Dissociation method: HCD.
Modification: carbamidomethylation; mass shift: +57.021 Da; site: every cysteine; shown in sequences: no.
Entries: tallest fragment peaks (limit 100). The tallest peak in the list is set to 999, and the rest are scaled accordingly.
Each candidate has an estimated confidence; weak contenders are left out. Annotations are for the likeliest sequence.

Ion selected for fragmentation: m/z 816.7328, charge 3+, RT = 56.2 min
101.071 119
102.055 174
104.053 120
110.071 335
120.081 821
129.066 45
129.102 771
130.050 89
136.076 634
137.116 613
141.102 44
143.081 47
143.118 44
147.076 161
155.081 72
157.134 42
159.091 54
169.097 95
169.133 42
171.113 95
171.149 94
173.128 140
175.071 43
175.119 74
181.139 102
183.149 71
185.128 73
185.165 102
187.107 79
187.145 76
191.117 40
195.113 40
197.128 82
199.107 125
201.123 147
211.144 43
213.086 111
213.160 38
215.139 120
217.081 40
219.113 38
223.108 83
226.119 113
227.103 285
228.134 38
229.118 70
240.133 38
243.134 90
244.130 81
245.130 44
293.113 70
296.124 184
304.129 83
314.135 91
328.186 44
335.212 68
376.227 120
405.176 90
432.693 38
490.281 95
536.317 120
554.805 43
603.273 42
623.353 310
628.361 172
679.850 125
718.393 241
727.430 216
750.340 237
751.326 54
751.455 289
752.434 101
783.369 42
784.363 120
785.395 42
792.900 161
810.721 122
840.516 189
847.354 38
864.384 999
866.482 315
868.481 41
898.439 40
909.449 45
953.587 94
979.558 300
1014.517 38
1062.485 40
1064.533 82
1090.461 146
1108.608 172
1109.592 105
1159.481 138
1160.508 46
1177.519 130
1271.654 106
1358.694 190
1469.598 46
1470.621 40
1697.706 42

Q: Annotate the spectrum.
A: 102.055: a1; 120.081: imm. F; 130.050: b1; 136.076: imm. Y; 199.107: int(PE-CO); 201.123: int(LD-CO); 213.086: b2-H2O; 215.139: y2-H2O; 217.081: int(ES); 227.103: int(PE); 229.118: int(LD); 243.134: int(EL); 244.130: int(DK); 293.113: int(YE); 296.124: int(PES-H2O); 314.135: int(PES); 376.227: y6^2+; 432.693: b7^2+; 490.281: y8^2+; 536.317: y4; 554.805: y9^2+; 603.273: b5; 623.353: y5; 679.850: y11^2+; 750.340: b6; 751.455: y6; 792.900: y13^2+; 810.721: prec-H2O^3+; 847.354: b7-NH3; 864.384: b7; 866.482: y7; 979.558: y8; 1062.485: a9; 1090.461: b9; 1108.608: y9; 1159.481: b10-H2O; 1177.519: b10; 1271.654: y10; 1358.694: y11; 1469.598: b12; 1697.706: b14

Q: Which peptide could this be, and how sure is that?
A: [Acetyl]-STRESFNPESYELDKSFRLT
Match confidence: very high, 99%